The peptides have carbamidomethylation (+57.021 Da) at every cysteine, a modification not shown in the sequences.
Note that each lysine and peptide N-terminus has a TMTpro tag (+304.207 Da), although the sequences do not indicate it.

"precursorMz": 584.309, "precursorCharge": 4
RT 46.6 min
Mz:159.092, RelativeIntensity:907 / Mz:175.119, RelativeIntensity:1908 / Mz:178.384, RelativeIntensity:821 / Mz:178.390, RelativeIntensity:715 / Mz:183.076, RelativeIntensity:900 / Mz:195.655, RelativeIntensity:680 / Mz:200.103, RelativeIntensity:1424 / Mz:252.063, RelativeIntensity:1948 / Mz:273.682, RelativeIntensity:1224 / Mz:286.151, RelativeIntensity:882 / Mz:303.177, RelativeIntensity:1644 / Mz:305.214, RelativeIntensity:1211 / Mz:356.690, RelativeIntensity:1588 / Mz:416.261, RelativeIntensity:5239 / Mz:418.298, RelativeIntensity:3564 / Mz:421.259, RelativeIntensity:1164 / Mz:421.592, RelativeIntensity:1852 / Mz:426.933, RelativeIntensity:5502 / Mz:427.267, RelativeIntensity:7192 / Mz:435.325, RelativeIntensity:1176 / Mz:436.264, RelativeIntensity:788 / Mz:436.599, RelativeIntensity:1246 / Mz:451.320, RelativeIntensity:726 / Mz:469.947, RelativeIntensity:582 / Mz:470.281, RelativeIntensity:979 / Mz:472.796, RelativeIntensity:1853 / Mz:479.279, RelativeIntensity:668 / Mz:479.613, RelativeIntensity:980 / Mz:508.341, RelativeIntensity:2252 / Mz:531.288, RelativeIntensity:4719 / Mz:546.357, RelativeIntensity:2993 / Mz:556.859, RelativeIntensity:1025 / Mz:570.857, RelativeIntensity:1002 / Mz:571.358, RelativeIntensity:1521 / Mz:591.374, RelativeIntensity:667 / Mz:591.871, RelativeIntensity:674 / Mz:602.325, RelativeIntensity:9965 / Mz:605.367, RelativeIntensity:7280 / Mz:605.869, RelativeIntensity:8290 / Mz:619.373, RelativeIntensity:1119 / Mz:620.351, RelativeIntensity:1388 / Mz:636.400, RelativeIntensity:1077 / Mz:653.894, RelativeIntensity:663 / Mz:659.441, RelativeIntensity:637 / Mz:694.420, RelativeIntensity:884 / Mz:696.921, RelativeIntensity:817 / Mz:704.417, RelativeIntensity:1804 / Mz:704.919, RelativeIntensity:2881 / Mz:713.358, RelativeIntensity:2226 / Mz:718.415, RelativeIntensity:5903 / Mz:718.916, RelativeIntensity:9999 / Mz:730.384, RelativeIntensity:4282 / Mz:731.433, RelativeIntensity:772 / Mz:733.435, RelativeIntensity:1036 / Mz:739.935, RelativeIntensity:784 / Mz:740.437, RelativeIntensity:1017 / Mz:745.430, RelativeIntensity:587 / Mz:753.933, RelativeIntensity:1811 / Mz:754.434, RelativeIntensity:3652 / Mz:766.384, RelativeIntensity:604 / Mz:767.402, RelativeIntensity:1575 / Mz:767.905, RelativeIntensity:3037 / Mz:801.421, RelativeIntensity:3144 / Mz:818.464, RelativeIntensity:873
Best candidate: LQLERPVS(ph)PEAQADLQR, 99%
Modified residues: phosphorylation on S8; Elemental formula: C91[13C]7H166N27[15N]2O34P; Calculated mass: 2333.2065 Da; Explained intensity: 59%; Bonds covered: 12 of 16; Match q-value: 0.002; Neutral mass: 2333.207 Da
Ion assignments: y1 at 175.12; y2 at 303.18; y3 at 416.26; y4 at 531.29; y5 at 602.33; y6 at 730.38; y7 at 801.42; b1 at 418.30; b2 at 546.36; b3 at 659.44; b5²⁺ at 472.80; b7²⁺ at 570.86; b10²⁺ at 767.40; y2-NH3 at 286.15; y6-NH3 at 713.36; y6-H2O²⁺ at 356.69; b8-H3PO4²⁺ at 605.37; b9-H3PO4²⁺ at 653.89; b10-H3PO4²⁺ at 718.42; b11-H3PO4²⁺ at 753.93; AQ internal at 200.10; cleaved tag at 305.21; b8-H3PO4²⁺ M+1 at 605.87; b10-H3PO4²⁺ M+1 at 718.92

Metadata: Organism of origin: Mus musculus. The sample: strain: Collaborative Cross strains (mixed in multiplex); material: kidney; treatment: fasted 6 hours; extract: Fe-NTA phosphopeptide enrichment; multiplexed samples: male and female mice of 58 Collaborative Cross strains plus pooled reference. Enzymatic digestion was performed using trypsin. Ion dissociation was performed by HCD.